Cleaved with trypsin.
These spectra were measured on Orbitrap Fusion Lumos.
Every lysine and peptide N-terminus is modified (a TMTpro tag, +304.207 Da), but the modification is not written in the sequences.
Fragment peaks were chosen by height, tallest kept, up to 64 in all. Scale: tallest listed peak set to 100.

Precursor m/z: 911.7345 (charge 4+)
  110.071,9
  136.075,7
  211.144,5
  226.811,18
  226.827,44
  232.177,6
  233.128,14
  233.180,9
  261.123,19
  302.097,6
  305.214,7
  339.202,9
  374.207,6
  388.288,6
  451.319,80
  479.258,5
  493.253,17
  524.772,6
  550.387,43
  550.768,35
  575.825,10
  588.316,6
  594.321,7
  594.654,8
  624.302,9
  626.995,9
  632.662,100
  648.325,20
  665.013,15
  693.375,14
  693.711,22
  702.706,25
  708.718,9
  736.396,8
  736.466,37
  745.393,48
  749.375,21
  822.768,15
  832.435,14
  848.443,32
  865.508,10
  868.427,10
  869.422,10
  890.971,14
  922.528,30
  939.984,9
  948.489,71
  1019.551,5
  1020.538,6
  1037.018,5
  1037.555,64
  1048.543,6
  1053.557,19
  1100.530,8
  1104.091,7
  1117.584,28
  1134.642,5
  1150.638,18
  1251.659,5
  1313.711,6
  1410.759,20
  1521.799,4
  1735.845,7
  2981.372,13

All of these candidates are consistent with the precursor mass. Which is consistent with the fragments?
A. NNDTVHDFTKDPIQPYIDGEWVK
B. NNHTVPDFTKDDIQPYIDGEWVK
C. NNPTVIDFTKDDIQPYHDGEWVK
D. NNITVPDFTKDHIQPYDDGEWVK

Option A. The b and y ion matches total 26 for A, 15 for B, 6 for C and 6 for D.

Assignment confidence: 99%
Labelled peaks: y1 at 451.319; y2 at 550.387; y3 at 736.466; y4 at 865.508; y5 at 922.528; y6 at 1037.555; y7 at 1150.638; y7 2+ at 575.825; y8 at 1313.711; y9 at 1410.759; b3 at 648.325; b4 at 749.375; b5 at 848.443; b6 2+ at 493.253; b7 at 1100.530; b7 2+ at 550.768; b8 2+ at 624.302; b10 2+ at 890.971; b10 3+ at 594.321; b11 2+ at 948.489; b11 3+ at 632.662; b12 3+ at 665.013; b13 2+ at 1053.557; b13 3+ at 702.706; b14 2+ at 1117.584; b14 3+ at 745.393; y6-H2O at 1019.551; y6-NH3 at 1020.538; y10-NH3 at 1521.799; b11-NH3 2+ at 939.984; int PI at 211.144; int PY-CO at 233.128; int PY at 261.123; int DGE at 302.097; int PIQ at 339.202; int PYI at 374.207; H immonium at 110.071; Y immonium at 136.075; whole tag at 305.214; b10 3+ isotope at 594.654